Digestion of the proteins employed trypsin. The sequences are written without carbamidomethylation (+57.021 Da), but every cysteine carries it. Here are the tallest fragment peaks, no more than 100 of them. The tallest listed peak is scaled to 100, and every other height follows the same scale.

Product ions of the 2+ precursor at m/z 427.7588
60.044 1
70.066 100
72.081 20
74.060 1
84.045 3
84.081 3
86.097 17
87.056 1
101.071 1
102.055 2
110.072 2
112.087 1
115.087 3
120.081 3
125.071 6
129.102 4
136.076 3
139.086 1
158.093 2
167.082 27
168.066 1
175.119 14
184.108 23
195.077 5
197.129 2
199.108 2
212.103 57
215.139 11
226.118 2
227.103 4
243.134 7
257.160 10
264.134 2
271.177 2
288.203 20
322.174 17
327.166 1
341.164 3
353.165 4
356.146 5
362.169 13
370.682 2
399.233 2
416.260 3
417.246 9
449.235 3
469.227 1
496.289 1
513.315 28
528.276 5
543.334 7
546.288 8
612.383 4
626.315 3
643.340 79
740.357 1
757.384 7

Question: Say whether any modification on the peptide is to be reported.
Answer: No.

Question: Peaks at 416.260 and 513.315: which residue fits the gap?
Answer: The observed gap, 97.055, agrees with the residue mass of proline (P), 97.053.

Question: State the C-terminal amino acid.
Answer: Residue: arginine (R).

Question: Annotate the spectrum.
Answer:
m/z 70.066: Imm-P
m/z 513.315: y4
m/z 72.081: Imm-V
m/z 288.203: y2
m/z 86.097: Imm-L/I
m/z 175.119: y1
m/z 215.139: a2
m/z 257.160: y4²⁺
m/z 243.134: b2
m/z 612.383: y5
m/z 416.260: y3
m/z 84.045: Imm-E-H2O
m/z 399.233: y3-NH3
m/z 158.093: y1-NH3
m/z 226.118: internal PQ
m/z 102.055: a1
m/z 271.177: y2-NH3
m/z 197.129: internal VP
m/z 101.071: Imm-Q
m/z 496.289: y4-NH3
m/z 112.087: Imm-R-NH3

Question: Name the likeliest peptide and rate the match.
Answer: ELVPQLR (strong, 90%); EIVPQLR (very weak, 5%)
The I/L forms fit the peaks equally well.

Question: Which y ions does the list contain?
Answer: y1, y2, y3, y4 and y5.